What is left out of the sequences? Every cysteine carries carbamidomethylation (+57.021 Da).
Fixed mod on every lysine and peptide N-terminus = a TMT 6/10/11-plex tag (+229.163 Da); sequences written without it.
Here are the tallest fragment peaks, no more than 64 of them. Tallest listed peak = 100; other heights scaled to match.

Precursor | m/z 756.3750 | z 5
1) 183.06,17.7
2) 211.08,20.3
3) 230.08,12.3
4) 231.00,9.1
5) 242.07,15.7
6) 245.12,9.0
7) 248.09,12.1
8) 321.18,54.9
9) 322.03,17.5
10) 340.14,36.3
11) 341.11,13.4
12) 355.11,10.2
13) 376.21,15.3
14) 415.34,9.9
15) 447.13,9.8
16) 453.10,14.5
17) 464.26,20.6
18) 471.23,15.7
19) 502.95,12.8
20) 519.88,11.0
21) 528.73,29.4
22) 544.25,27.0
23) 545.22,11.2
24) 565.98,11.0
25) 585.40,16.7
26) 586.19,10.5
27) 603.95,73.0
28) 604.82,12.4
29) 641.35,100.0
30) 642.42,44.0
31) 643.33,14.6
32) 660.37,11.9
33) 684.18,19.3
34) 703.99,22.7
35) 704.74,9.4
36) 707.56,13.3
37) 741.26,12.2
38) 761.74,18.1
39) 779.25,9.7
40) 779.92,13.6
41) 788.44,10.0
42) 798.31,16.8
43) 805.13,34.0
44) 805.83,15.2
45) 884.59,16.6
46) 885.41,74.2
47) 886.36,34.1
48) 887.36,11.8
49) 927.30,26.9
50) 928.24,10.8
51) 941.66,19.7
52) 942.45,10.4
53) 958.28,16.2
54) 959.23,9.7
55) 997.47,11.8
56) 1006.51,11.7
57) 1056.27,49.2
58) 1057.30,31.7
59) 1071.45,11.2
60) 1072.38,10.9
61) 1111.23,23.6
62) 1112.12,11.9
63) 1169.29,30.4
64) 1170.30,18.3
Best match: AS[+79.9663]TDNEELLQFPLELCSDSLPSHPFPPAK
Estimated probability: 0.75
Also possible: AST[+79.9663]DNEELLQFPLELCSDSLPSHPFPPAK, probability 0.25
These differ only in where the modification sits.
Precursor neutral mass: 3776.839 Da
Assigned peaks (top candidate): 321.18 is y4++, 376.21 is y1, 447.13 is y2, 471.23 is b3-H3PO4, 544.25 is y3, 545.22 is y3 isotope, 603.95 is y9++, 641.35 is y4, 642.42 is y4 isotope, 660.37 is y10++, 684.18 is b4, 703.99 is y11++, 741.26 is y18+++, 788.44 is y5, 798.31 is b5, 805.13 is y13++, 885.41 is y6, 886.36 is y6 isotope, 927.30 is b6, 928.24 is b6 isotope, 941.66 is y15++, 958.28 is b7-H3PO4, 959.23 is b7-H3PO4 isotope, 1056.27 is b7, 1057.30 is b7 isotope, 1071.45 is b8-H3PO4, 1111.23 is y18++, 1169.29 is b8, 1170.30 is b8 isotope

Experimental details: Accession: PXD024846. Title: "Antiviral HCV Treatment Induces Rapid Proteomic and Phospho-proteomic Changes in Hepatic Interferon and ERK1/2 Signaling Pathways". Organism of origin: Homo sapiens. Sample details: material: liver biopsy; clinical group: chronic hepatitis C virus infection; treatment: before and after direct-acting antiviral therapy mixed in TMT plex. Analysis was carried out on Orbitrap Fusion. Expect fragment mass errors of up to 0.5 m/z.